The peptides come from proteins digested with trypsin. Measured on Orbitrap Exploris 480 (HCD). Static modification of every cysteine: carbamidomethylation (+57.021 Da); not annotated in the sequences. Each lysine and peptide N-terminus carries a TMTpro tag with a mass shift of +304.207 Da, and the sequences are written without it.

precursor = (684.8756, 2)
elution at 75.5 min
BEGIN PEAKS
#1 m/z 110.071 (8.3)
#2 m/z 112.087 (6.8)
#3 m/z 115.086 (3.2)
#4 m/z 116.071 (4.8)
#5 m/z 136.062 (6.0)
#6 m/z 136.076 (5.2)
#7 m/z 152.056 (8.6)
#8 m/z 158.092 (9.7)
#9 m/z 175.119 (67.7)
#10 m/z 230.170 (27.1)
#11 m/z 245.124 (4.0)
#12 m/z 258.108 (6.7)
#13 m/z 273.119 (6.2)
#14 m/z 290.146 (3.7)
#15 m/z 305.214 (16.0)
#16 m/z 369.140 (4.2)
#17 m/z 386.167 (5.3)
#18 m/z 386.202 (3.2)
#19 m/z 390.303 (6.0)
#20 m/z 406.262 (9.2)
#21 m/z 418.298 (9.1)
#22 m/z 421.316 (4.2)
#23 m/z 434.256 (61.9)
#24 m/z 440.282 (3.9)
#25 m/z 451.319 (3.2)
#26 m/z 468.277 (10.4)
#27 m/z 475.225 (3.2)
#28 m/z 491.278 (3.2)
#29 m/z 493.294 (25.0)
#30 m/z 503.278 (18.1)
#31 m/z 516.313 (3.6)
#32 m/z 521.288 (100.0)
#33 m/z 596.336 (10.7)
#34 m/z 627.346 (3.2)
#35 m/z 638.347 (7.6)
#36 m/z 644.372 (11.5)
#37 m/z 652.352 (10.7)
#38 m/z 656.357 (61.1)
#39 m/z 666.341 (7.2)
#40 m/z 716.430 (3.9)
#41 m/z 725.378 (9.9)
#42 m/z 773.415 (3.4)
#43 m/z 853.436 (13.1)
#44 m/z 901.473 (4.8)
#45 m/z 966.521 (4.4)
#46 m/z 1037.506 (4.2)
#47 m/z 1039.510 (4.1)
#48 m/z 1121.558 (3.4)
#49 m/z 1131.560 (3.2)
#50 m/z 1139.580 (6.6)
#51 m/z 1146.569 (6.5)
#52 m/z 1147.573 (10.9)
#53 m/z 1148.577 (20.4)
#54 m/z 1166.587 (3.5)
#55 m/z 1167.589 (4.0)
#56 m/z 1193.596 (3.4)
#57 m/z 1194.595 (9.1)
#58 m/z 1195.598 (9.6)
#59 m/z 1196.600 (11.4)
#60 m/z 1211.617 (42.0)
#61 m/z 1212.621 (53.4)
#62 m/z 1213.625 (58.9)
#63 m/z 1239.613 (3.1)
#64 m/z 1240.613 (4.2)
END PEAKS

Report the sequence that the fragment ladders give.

The precursor at m/z 684.8756, charge 2+, has a neutral mass of 1367.737 Da.

The y series goes from the C-terminus, and its starting value is water plus a proton (19.018):
y1 175.119: +156.101 = R
y2 290.146: +115.027 = D
y4 516.313: +226.167 = tentatively L/I + L/I
y5 644.372: +128.059 = Q
y6 773.415: +129.043 = E
y7 901.473: +128.058 = Q
Intact peptide (MH+) less the final y ion: 467.27 = Y with the terminal +304.21

b-ion series, N-terminus onward, starting at 1.007 (a proton):
b1 468.277: +467.270 = Y with the terminal +304.21
b2 596.336: +128.059 = Q
b3 725.378: +129.042 = E
b4 853.436: +128.058 = Q
b5 966.521: +113.085 = L/I
From the last b ion to the whole peptide (MH+ - H2O): 384.21 = a stretch of undetermined residues

Between the cleavages of b 966.521 and y 290.146, by the precursor mass: 113.08 = L/I

The spectrum matches YQEQLLDR, whose calculated mass is 1367.737 Da. The mass differences alone cannot distinguish L from I.

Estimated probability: 0.99
Explained peaks: y1 at 175.119, intact tag at 305.214, b4 at 853.436, y5 at 644.372, b2 at 596.336, b1 at 468.277, b3 at 725.378, y1-NH3 at 158.092, immonium R-NH3 at 112.087, y2-NH3 at 273.119, int. QEQ at 386.167, immonium Y at 136.076, y7 at 901.473, b5 at 966.521, a1 at 440.282, y2 at 290.146, y4 at 516.313, y6 at 773.415, y5-NH3 at 627.346, y3-NH3 at 386.202